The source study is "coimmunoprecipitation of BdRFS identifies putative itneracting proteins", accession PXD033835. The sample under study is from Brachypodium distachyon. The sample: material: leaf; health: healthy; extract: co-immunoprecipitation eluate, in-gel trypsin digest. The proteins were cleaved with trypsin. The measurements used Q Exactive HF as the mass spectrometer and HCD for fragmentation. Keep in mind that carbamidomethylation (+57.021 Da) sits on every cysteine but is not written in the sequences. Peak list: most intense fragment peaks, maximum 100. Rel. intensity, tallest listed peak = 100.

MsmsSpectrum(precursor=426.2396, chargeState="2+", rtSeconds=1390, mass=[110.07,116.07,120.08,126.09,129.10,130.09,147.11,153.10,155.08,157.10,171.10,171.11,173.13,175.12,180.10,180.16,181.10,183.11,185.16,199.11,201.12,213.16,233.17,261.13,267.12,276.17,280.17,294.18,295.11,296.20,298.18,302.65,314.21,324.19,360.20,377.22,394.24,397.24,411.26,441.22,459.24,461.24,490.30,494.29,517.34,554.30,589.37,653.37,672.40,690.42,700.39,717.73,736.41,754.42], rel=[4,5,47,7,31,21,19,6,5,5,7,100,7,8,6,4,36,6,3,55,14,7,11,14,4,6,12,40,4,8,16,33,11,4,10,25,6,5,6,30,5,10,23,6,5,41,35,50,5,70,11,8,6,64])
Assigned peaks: {"y1": 147.11, "y2": 294.18, "y3": 441.22, "y4": 554.30, "y5": 653.37, "y6": 754.42, "b2": 199.11, "b3": 298.18, "b4": 411.26, "y1-18": 129.10, "y1-17": 130.09, "y2-18": 276.17, "y3-64": 377.22, "y4-64": 490.30, "y5-64": 589.37, "y6-64": 690.42, "y6-18": 736.41, "b2-18": 181.10, "b3-18": 280.17, "a2": 171.11, "precursor-64^2": 394.24, "int TV-28": 173.13, "int TV-18": 183.11, "int VL-28": 185.16, "int TV": 201.12, "int VL": 213.16, "int LM[+15.9949]": 261.13, "int M[+15.9949]F-28": 267.12, "int M[+15.9949]F": 295.11, "int TVL-18": 296.20, "int TVL": 314.21, "int VLM[+15.9949]": 360.20, "int TVLM[+15.9949]": 461.24, "imm F": 120.08}
Leading candidate: PTVLM[+15.9949]FK - 99%
Precursor error: +2.8 ppm
Matched intensity: 85%
Bond coverage: 6 of 6
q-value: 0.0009
From protein: Thioredoxin domain-containing protein (LOC100844323, I1ITT3)
Position in protein: 148-154
Organism: Brachypodium distachyon
Specificity: one end was not made by the enzyme
Residues the ladder does not order: none